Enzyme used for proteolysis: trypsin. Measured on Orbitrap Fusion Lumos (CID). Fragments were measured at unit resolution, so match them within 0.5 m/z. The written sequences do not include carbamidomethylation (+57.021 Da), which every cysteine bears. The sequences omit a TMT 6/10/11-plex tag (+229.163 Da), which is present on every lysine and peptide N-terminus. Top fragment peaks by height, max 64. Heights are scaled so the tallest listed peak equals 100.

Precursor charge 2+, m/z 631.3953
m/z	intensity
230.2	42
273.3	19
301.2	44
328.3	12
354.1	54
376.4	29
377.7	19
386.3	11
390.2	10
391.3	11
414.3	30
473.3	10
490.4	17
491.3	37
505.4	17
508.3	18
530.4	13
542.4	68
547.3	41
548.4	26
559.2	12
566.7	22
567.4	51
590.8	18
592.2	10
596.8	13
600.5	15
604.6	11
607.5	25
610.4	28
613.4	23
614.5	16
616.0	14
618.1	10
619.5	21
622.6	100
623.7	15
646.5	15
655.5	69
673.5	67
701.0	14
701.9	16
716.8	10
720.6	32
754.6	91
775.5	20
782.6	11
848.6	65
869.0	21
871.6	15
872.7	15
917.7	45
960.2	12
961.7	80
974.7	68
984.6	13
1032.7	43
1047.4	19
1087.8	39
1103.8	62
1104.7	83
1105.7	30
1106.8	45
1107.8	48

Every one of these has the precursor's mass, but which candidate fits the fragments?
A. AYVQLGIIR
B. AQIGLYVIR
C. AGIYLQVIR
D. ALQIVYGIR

Result: D, ALQIVYGIR. Counting the matched b and y ions gives 4 for A, 6 for B, 4 for C and 13 for D.

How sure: 0.99
Explained peaks: 273.3 = a1, 301.2 = b1, 328.3 = y3-NH3, 386.3 = a2, 414.3 = b2, 508.3 = y4, 542.4 = b3, 607.5 = y5, 622.6 = precursor-H2O(2+), 655.5 = b4, 720.6 = y6, 754.6 = b5, 848.6 = y7, 917.7 = b6, 961.7 = y8, 974.7 = b7, 1087.8 = b8